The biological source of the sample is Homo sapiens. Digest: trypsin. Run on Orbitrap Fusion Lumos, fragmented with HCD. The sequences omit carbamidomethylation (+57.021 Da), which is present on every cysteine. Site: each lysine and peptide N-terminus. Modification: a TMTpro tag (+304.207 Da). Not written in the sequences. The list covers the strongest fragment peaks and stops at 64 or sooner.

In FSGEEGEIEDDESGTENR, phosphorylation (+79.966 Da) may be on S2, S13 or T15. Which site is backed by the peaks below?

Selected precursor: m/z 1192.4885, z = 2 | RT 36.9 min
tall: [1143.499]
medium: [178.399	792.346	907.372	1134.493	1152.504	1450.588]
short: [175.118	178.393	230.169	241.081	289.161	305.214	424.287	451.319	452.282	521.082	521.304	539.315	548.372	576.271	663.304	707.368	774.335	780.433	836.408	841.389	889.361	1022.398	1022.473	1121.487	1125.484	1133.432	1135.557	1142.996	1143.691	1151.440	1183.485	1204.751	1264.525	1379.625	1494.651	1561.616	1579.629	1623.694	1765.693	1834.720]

S2 bears the modification, and the peptide is FS(+79.97)GEEGEIEDDESGTENR. A fit to y7 at 792.346, y8 at 907.372 and y13 at 1450.588 is obtained with S2 and not with S13. The evidence from y7 at 792.346, y8 at 907.372 and y13 at 1450.588 fits S2 and not T15.

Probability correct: 99%
Peak identities: 175.12 = y1, 289.16 = y2, 305.21 = tag ion, 424.29 = a1, 452.28 = b1, 521.30 = b2-H3PO4, 576.27 = y5, 663.30 = y6, 707.37 = b4-H3PO4, 774.34 = y7-H2O, 792.35 = y7, 836.41 = b5-H3PO4, 889.36 = y8-H2O, 907.37 = y8, 1022.40 = y9, 1022.47 = b7-H3PO4, 1133.43 = y10-H2O, 1135.56 = b8-H3PO4, 1143.50 = parent-H3PO4++, 1151.44 = y10, 1183.49 = parent-H2O++, 1264.53 = y11, 1379.63 = b10-H3PO4, 1450.59 = y13, 1494.65 = b11-H3PO4, 1561.62 = y14-H2O, 1579.63 = y14, 1623.69 = b12-H3PO4, 1765.69 = y16, 1834.72 = y17-H3PO4